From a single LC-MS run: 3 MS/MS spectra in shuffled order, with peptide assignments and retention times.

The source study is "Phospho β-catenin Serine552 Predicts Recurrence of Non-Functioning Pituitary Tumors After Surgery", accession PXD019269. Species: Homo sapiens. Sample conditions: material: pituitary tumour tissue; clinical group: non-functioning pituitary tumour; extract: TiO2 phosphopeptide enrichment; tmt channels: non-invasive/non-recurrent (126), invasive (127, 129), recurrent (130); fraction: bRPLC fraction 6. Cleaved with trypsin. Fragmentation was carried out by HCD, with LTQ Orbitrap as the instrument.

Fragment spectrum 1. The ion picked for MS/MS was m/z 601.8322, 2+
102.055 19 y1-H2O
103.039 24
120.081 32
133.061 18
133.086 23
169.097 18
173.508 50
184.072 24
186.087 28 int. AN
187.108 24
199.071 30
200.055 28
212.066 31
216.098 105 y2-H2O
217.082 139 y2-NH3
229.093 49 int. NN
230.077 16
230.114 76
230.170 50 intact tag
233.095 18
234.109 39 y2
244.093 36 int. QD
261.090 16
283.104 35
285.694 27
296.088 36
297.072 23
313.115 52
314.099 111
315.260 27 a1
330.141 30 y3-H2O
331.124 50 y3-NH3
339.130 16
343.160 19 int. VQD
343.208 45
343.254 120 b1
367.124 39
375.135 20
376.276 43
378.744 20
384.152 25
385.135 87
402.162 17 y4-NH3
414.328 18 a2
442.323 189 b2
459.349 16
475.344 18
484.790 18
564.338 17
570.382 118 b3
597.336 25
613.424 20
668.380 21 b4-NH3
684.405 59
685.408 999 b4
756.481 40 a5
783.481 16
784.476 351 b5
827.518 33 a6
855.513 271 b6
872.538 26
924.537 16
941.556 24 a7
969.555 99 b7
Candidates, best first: {"(tmt)-LVQDVANNT": "almost certain, 99%"}
Retention time: 39.8 min

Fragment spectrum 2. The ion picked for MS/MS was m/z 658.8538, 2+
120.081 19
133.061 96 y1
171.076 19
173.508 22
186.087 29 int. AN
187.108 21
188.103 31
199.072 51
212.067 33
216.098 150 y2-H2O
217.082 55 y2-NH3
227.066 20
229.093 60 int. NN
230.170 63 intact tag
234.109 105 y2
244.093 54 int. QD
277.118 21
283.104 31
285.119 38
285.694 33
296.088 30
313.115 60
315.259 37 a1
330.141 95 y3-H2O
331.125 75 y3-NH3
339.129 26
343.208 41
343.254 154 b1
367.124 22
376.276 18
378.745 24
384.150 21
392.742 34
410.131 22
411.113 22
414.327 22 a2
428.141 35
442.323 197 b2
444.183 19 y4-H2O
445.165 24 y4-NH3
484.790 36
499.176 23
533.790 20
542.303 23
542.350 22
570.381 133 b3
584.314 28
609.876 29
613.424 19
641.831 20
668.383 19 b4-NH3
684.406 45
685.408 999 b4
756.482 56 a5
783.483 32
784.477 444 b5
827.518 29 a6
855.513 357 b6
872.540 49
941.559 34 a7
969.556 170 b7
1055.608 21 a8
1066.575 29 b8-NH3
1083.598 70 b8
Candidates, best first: {"(tmt)-LVQDVANNTN": "almost certain, 99%"}
Retention time: 35.9 min

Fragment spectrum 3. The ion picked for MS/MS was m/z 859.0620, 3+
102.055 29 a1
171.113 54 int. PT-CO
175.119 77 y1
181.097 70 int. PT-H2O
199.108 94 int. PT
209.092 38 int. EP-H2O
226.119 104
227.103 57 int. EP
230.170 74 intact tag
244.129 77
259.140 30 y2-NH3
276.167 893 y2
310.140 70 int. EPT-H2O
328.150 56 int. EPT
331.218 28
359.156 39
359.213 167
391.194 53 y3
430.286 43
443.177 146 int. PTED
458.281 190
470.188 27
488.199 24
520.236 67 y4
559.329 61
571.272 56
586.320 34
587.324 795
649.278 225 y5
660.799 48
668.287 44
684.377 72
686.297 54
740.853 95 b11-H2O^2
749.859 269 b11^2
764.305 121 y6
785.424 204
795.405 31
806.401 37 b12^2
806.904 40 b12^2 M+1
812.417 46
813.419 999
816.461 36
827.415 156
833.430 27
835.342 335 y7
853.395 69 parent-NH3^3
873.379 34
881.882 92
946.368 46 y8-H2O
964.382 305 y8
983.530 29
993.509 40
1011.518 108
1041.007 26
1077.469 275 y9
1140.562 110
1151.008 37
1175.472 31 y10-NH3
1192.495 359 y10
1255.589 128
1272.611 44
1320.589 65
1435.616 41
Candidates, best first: {"EVEPEPTEDK(tmt)DLEADEEDTR": "almost certain, 99%"}
Retention time: 29.4 min